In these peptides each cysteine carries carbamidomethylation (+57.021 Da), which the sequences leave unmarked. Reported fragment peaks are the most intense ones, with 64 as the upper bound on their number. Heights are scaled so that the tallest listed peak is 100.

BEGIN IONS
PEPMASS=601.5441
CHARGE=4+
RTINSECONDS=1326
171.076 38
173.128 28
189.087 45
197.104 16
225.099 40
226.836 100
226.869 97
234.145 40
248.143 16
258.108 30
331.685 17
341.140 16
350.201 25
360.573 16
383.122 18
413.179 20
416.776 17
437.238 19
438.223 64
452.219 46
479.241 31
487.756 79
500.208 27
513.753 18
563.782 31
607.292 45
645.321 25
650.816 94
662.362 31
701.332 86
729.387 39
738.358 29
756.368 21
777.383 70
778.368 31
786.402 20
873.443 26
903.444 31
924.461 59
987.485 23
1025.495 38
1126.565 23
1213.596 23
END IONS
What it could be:
* TSSHSKQFVTSSTTFN[Deamidated]RGGSASK, 99%
Modified residues: deamidation on N16
Elemental formula: C100H159N31O38
Bonds covered: 14 of 22
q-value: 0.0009
Observed mass: 2402.147 Da
Order not shown by the fragments: T1-S2, S3-H4, K6-Q7, R17-A21, S22-K23
Peak assignments: {"b2-H2O": 171.076, "b2": 189.087, "int(SH-CO)": 197.104, "int(SH)": 225.099, "y2": 234.145, "b3-H2O": 258.108, "y7++": 331.685, "b4": 413.179, "b8++": 452.219, "b5": 500.208, "y11++": 563.782, "y12++": 607.292, "y7-NH3": 645.321, "y13++": 650.816, "y7": 662.362, "y14++": 701.332, "b7-H2O": 738.358, "b7": 756.368, "y8": 777.383, "b8": 903.444, "y9": 924.461, "y19-NH3++": 987.485, "y10": 1025.495, "y11": 1126.565, "y12": 1213.596}

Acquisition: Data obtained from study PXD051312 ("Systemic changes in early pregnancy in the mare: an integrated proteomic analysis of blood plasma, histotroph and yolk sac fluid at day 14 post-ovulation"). The sample was taken from Equus caballus. The study examines systemic proteome changes in early equine pregnancy by comparing blood plasma from pregnant and non-pregnant Thoroughbred mares at day 14 after ovulation. Plasma results were aligned with proteomes of uterine fluid (histotroph) and conceptus yolk sac fluid from 14-day pregnant mares. Experimental condition: health: non-pregnant; time: day 14 post-ovulation. Protein digestion was performed with trypsin. Peptide fragmentation: HCD.